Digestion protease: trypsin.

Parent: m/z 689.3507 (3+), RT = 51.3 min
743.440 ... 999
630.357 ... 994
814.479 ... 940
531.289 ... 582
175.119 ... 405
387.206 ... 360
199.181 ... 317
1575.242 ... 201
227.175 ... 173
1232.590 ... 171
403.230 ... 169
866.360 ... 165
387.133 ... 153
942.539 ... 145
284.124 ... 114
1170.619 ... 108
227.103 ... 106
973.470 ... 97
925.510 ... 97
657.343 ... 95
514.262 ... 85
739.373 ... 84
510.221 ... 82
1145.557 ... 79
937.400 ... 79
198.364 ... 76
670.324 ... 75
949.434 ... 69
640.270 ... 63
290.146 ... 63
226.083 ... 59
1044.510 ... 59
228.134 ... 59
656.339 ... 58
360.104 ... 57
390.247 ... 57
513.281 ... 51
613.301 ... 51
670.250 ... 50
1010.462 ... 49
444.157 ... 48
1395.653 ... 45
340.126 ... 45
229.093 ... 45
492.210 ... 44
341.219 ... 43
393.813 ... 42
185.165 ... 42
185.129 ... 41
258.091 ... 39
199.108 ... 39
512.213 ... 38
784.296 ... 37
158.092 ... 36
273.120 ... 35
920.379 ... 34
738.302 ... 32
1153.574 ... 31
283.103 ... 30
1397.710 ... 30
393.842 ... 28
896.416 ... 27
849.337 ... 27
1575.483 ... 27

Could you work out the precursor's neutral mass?
With 1.00728 as the proton mass, (m/z − 1.00728) × 3 = 2065.030 Da.

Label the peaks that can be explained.
175.12 y1 +R; 290.15 y2 +D; 403.23 y3 +I; 531.29 y4 +Q; 630.36 y5 +V; 743.44 y6 +L; 814.48 y7 +A; 942.54 y8 +Q; 1170.62 y11 +GGN; 227.18 b2 +LI; 387.21 b3 +C[Carbamidomethyl]; 613.30 b5 +PE; 670.32 b6 +G; 896.42 b8 +PE; 1010.46 b10 +GG; 158.09 y1-NH3; 273.12 y2-NH3; 513.28 y4-H2O; 514.26 y4-NH3; 925.51 y8-NH3; 199.18 a2; 185.13 AL internal; 199.11 PE-CO internal; 227.10 PE internal; 228.13 VQ internal; 229.09 GGN internal; 258.09 C[Carbamidomethyl]P internal; 284.12 PEG internal; 341.22 LVQ internal; 387.13 C[Carbamidomethyl]PE internal; 444.16 C[Carbamidomethyl]PEG internal; 510.22 PEGPE internal

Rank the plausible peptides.
LIC[Carbamidomethyl]PEGPEGGNQALVQIDR [very high]

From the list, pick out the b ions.
b2, b3, b5, b6, b8 and b10.

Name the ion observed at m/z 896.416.
That peak, m/z 896.416, is b8: the first 8 residues (LICPEGPE), charge 1+.

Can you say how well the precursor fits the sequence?
The calculated value is m/z 689.3494, and the resulting error is +1.9 ppm.